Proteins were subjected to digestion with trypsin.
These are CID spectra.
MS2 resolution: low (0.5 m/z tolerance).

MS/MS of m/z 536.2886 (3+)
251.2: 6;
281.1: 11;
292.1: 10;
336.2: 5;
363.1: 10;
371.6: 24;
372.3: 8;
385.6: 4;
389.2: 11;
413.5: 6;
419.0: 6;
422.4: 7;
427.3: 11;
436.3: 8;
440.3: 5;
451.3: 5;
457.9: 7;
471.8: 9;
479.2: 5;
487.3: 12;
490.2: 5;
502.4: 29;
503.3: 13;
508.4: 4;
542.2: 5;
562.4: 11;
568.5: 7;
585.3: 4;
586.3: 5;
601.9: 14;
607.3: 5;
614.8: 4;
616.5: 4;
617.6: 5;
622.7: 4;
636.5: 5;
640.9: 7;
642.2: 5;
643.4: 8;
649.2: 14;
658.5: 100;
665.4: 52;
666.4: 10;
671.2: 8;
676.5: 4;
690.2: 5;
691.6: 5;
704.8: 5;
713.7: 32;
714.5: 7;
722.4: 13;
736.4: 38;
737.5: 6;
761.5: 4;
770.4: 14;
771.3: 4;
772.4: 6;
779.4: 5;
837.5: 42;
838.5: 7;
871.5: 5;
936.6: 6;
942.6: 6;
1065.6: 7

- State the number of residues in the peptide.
  13 residues in total.

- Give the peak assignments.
  b2 292.1; b5(2+) 336.2; y3 389.2; b7-H2O(2+) 427.3; b7(2+) 436.3; b8(2+) 471.8; y4 502.4; y4+i 503.3; b4 542.2; y10(2+) 601.9; y11(2+) 658.5; y5 665.4; b5 671.2; y6 736.4; y6+i 737.5; b6 770.4; b6+i 771.3; y7 837.5; y7+i 838.5; b7 871.5; y8 936.6; b8 942.6; y9 1065.6

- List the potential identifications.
  YQLHEVTAYLLEK 99%

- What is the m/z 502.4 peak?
  The ion y4 gives the peak at m/z 502.4; it corresponds to the last 4 residues (LLEK), charge 1+.

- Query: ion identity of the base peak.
  Identity of m/z 658.5: y11(2+) - the last 11 residues (LHEVTAYLLEK), charge 2+.

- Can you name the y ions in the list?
  y3, y4, y5, y6, y7, y8, y9, y10 and y11.